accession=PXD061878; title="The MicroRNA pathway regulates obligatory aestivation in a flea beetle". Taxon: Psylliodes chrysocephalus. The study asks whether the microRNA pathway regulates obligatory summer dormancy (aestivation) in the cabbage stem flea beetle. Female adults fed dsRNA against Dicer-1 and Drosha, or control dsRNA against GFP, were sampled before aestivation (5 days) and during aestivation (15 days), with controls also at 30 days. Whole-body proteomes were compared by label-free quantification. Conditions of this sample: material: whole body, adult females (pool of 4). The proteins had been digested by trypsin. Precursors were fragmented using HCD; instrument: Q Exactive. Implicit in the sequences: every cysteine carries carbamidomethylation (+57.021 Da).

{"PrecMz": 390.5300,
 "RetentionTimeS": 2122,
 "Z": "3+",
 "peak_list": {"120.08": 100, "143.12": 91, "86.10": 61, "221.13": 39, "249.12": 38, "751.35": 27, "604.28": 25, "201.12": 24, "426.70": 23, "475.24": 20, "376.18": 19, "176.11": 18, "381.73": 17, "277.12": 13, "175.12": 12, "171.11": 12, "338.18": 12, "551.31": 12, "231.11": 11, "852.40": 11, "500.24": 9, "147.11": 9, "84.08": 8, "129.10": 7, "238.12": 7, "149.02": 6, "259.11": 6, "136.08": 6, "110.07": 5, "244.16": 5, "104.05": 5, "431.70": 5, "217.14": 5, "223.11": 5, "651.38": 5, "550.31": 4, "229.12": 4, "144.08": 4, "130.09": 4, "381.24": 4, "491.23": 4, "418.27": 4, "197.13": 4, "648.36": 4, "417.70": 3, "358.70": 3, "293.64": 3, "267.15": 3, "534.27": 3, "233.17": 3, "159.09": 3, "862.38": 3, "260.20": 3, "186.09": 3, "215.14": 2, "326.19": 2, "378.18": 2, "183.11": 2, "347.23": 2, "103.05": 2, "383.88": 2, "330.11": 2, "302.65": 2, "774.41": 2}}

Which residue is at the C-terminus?
Arginine, i.e. R.

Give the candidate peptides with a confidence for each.
- GLFTFEHYR (99%)

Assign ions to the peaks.
y1 +R = 175.12 | y2 +Y = 338.18 | y3 +H = 475.24 | y3²⁺ = 238.12 | y4 +E = 604.28 | y4²⁺ = 302.65 | y5 +F = 751.35 | y5²⁺ = 376.18 | y6 +T = 852.40 | y6²⁺ = 426.70 | y7²⁺ +F = 500.24 | b2 +GL = 171.11 | y4-H2O²⁺ = 293.64 | y6-H2O²⁺ = 417.70 | y7-H2O²⁺ = 491.23 | a2 = 143.12 | internal FT-CO = 221.13 | internal FT-H2O = 231.11 | internal FT = 249.12 | internal FE-H2O = 259.11 | internal FE = 277.12 | imm L/I = 86.10 | imm H = 110.07 | imm F = 120.08 | imm Y = 136.08

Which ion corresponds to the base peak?
The identity of the m/z 120.08 peak is imm F: the immonium ion of phenylalanine.